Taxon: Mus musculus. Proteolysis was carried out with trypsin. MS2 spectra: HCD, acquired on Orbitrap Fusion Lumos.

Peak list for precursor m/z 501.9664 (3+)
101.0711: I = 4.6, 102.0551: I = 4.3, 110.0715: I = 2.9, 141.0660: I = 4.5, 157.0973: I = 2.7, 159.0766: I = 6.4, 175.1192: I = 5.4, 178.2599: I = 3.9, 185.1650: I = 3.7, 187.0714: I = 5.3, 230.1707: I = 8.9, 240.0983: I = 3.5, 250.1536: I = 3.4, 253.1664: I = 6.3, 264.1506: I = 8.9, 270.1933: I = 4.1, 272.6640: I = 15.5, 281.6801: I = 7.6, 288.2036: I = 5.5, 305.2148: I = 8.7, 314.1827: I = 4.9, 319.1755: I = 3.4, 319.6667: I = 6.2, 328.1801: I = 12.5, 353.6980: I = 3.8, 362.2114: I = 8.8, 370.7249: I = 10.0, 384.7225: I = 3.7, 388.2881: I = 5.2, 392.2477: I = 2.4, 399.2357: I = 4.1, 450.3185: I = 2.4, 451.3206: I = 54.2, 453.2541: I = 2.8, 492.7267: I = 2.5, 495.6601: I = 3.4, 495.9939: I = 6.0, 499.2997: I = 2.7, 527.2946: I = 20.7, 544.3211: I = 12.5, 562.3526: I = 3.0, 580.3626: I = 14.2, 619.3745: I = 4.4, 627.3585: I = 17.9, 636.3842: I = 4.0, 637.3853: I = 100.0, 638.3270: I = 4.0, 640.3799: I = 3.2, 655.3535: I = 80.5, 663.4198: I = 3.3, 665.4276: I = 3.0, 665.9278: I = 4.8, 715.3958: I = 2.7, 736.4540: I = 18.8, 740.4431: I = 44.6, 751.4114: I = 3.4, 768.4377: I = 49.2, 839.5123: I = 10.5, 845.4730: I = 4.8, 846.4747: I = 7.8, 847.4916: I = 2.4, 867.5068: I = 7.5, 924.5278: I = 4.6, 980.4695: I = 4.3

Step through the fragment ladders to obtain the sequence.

Neutral precursor mass: 1502.877 Da, from m/z 501.9664 at charge 3+.

y fragments, read from the C-terminus, starting with one water and one proton (19.018):
y1 451.3206: +432.3028 = K(+304.21)
y2 580.3626: +129.0420 = E
y3 637.3853: +57.0227 = G
y4 736.4540: +99.0687 = V
MH+ exceeds the last y ion by 767.43, corresponding to unidentified residues

The b series is read from the N-terminus and starts from a proton (1.007):
b2 270.1933: +269.1860 = a gap (could be L/I + R, in either order)
b3 399.2357: +129.0424 = E
b4 527.2946: +128.0589 = Q
b5 655.3535: +128.0589 = Q
b6 768.4377: +113.0842 = L/I
b7 867.5068: +99.0691 = V
b8 924.5278: +57.0210 = G
The whole peptide (MH+ - H2O) lies 561.35 above the last b ion, matching a gap (could be E + K(+304.21), in either order)

So far the sequence reads <gap 269.1860>EQQLVGEK[TMTpro], with masses in place of the unread parts. Any L could be I.

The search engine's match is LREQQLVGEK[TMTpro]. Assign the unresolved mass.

269.1860 Da is LR, whose residues add up to 269.185.
Calculated mass 1502.874 Da; observed 1502.877 Da.

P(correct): 99%
Identified fragments: 451.32 y1, 580.36 y2, 637.39 y3, 736.45 y4, 270.19 b2, 399.24 b3, 527.29 b4, 264.15 b4++, 655.35 b5, 328.18 b5++, 768.44 b6, 384.72 b6++, 867.51 b7, 924.53 b8, 562.35 y2-H2O, 281.68 y2-H2O++, 619.37 y3-H2O, 544.32 y7-H2O++, 253.17 b2-NH3, 638.33 b5-NH3, 319.18 b5-H2O++, 319.67 b5-NH3++, 751.41 b6-NH3, 499.30 a4, 627.36 a5, 740.44 a6, 839.51 a7, 157.10 int(VG), 159.08 int(GE-CO), 187.07 int(GE), 101.07 imm. Q, 102.06 imm. E, 305.21 intact tag